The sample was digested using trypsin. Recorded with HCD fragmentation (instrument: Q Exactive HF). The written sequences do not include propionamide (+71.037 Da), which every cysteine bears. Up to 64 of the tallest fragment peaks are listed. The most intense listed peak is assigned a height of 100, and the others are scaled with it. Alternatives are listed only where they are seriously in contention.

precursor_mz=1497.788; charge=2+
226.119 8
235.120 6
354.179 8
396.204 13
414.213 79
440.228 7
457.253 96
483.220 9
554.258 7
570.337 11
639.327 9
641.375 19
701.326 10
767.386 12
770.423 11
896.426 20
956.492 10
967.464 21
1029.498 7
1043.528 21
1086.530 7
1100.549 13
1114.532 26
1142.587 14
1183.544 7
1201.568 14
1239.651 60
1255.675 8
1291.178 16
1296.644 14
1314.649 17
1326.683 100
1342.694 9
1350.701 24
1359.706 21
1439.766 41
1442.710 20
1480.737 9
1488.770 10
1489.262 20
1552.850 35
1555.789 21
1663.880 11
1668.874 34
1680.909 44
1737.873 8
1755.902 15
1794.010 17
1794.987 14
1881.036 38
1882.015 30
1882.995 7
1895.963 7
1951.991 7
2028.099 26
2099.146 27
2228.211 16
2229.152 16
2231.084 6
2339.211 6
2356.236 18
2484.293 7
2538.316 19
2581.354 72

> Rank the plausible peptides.
1. YIHPQQEAFSIQLISPVSWEAIPNAR	99%

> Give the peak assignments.
int(PQ) at 226.119, int(HP) at 235.120, int(PQQ) at 354.179, b3-H2O at 396.204, b3 at 414.213, y4-NH3 at 440.228, y4 at 457.253, int(PQQE) at 483.220, int(PQQEA) at 554.258, y5 at 570.337, b5 at 639.327, y6 at 641.375, int(PQQEAF) at 701.326, b6 at 767.386, y7 at 770.423, b7 at 896.426, y8 at 956.492, b8 at 967.464, y9 at 1043.528, b9 at 1114.532, y10 at 1142.587, b10-H2O at 1183.544, b10 at 1201.568, y11 at 1239.651, y23 2+ at 1291.178, b11-H2O at 1296.644, b11 at 1314.649, y12 at 1326.683, y24-H2O 2+ at 1350.701, y24 2+ at 1359.706, y13 at 1439.766, b12 at 1442.710, precursor-H2O 2+ at 1488.770, precursor-NH3 2+ at 1489.262, y14 at 1552.850, b13 at 1555.789, y15-NH3 at 1663.880, b14 at 1668.874, y15 at 1680.909, b15 at 1755.902, y16 at 1794.010, y17 at 1881.036, y18 at 2028.099, y19 at 2099.146, y21-NH3 at 2339.211, y21 at 2356.236, y22 at 2484.293, b22 at 2538.316, y23 at 2581.354

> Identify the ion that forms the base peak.
For m/z 1326.683, the assignment is y12: the last 12 residues (SPVSWEAIPNAR), charge 1+.